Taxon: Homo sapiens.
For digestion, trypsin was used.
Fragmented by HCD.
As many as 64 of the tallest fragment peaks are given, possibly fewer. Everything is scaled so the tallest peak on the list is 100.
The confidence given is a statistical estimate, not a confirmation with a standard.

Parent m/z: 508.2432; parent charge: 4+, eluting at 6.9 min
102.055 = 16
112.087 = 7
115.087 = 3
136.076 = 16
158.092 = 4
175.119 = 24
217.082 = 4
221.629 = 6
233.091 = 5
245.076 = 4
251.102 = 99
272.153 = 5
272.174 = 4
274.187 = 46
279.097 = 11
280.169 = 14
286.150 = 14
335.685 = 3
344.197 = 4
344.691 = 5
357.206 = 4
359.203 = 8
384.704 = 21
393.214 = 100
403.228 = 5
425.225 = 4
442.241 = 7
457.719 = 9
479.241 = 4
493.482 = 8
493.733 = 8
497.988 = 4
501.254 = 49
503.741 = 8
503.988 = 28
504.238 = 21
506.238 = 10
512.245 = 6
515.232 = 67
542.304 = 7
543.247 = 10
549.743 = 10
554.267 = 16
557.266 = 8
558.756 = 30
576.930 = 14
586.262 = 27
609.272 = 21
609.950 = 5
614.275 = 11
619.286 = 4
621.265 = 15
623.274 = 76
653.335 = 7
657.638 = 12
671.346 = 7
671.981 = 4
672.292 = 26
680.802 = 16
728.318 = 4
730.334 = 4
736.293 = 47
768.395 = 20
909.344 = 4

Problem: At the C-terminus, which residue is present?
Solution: It is arginine (R).

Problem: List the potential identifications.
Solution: REREVDEDSEPEREVR
Assignment confidence: 99%

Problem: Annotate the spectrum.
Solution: 393.214: y(6)++; 623.274: b(10)++; 515.232: b(8)++; 501.254: y(8)++; 274.187: y(2); 503.988: p-NH3++++; 586.262: b(14)+++; 672.292: y(11)-NH3++; 175.119: y(1); 504.238: p-NH3++++ 13C; 384.704: y(6)-NH3++; 768.395: y(6)-NH3; 554.267: b(4)-NH3; 102.055: immonium E; 680.802: y(11)++; 286.150: b(2); 280.169: y(4)++; 549.743: b(9)-H2O++; 543.247: b(13)+++; 457.719: b(7)++; 503.741: p-H2O++++; 112.087: immonium R-NH3; 542.304: y(4)-NH3; 653.335: b(5)-NH3; 671.346: y(5)-NH3; 221.629: b(3)++; 512.245: internal EPER; 403.228: y(3); 344.691: y(5)++; 730.334: y(12)++; 619.286: b(15)+++; 425.225: b(3)-NH3; 245.076: internal DE; 158.092: y(1)-NH3; 217.082: internal SE; 335.685: b(5)++

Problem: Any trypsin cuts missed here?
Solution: Total missed: 3 (after R1, R3 and R13).

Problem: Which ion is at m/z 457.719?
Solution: m/z: 457.719 | Ion: b(7)++ | Description: the first 7 residues (REREVDE), charge 2+